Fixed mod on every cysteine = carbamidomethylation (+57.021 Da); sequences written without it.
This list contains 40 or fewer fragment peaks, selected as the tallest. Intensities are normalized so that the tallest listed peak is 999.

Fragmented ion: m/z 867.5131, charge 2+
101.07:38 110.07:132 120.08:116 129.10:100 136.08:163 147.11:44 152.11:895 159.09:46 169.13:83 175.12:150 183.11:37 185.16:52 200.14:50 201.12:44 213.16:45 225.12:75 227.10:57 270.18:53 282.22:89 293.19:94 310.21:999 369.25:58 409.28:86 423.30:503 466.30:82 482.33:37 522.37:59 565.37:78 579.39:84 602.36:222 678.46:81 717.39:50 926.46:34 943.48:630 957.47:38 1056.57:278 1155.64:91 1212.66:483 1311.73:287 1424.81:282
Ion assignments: b2 = 310.21; y8 = 943.48; b3 = 423.30; y11 = 1212.66; y12 = 1311.73; y13 = 1424.81; y9 = 1056.57; y5 = 602.36; y1 = 175.12; b2-NH3 = 293.19; y10 = 1155.64; a2 = 282.22; internal-K[+68.0262]LV = 409.28; b5 = 579.39; internal-K[+68.0262]LVG = 466.30; b6 = 678.46; b4 = 522.37; internal-LVGV = 369.25; internal-PE = 227.10; internal-LVG = 270.18; internal-LV-CO = 185.16; y6 = 717.39; internal-LV = 213.16; Imm-Q = 101.07; y8-NH3 = 926.46
Proposed peptides:
1) IK[+68.0262]LVGVIPEDQSVLR	99%
PTMs: crotonylation on K2
Elemental formula: C79H136N20O23
Monoisotopic mass: 1733.0087 Da
Intensity explained: 72%
Bond coverage: 9 of 14
Observed mass: 1733.012 Da
Residues the ladder does not order: I1-K2, P8-E9, Q11-L14

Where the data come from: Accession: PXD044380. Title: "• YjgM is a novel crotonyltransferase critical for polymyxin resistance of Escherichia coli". The sample comes from Escherichia coli. Whole-cell protein digested with trypsin; crotonyl-lysine peptides enriched with anti-crotonyl resin; nanoLC on a 15 cm C18 column with a 40 min gradient; NSI Q Exactive Plus MS/MS. Experimental condition: material: whole-cell protein; genotype: wild type; extract: crotonyl-lysine peptide enrichment. Enzymatic digestion was performed using trypsin. Fragmented by HCD.